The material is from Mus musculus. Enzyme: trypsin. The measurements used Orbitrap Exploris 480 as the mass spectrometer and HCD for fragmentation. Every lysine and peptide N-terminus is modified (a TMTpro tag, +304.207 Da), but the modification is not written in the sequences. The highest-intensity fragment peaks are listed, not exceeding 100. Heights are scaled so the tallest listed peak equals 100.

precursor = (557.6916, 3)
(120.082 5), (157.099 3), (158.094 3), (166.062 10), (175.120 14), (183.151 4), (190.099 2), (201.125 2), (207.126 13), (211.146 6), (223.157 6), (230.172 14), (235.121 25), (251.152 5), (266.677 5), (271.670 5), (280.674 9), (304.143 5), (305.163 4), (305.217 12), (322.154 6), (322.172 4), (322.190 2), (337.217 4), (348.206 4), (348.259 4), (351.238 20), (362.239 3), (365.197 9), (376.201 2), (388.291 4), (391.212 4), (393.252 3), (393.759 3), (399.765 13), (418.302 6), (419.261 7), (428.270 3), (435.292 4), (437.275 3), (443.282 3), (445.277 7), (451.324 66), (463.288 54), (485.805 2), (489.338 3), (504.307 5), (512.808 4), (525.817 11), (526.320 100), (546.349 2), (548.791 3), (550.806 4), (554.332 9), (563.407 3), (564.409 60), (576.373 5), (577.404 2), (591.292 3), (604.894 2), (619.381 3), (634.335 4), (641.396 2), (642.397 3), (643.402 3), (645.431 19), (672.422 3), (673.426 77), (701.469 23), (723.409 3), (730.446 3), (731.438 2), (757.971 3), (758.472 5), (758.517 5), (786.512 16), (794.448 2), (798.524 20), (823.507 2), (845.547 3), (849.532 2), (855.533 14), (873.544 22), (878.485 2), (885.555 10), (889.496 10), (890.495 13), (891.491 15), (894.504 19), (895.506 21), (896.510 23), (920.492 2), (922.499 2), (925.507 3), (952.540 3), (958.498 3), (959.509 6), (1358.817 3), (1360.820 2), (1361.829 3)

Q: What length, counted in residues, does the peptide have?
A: It has 10 residues.

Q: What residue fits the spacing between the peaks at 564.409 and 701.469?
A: Delta = 137.060; match: histidine (H) (residue mass 137.059).

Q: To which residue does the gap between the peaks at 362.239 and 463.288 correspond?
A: The gap equals 101.049 and corresponds to threonine (T), which has a residue mass of 101.048.

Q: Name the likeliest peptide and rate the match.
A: GTPLISPHIK
Posterior probability: 99%

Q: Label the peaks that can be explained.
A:
mz,ion
673.426,b(4)
451.324,y(1)
564.409,y(2)
463.288,b(2)
235.121,int(PH)
701.469,y(3)
873.544,b(6)
351.238,y(3)^2+
798.524,y(4)
645.431,a(4)
786.512,b(5)
855.533,b(6)-H2O
207.126,int(PH-CO)
399.765,y(4)^2+
305.217,cleaved tag
885.555,y(5)
554.332,b(8)^2+
445.277,b(2)-H2O
211.146,int(PL)
322.154,int(SPH)
223.157,int(HI-CO)
758.517,a(5)
304.143,int(SPH-H2O)
251.152,int(HI)
348.206,int(PHI)
435.292,a(2)
183.151,int(PL-CO)
845.547,a(6)
443.282,y(5)^2+
362.239,b(1)
604.894,y(8)^2+
201.125,int(IS)

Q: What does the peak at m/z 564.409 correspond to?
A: The ion observed at m/z 564.409 is y(2). It represents the last 2 residues (IK), charge 1+.

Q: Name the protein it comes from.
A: Fatty acid synthase (Fasn, P19096), residues 826 to 835.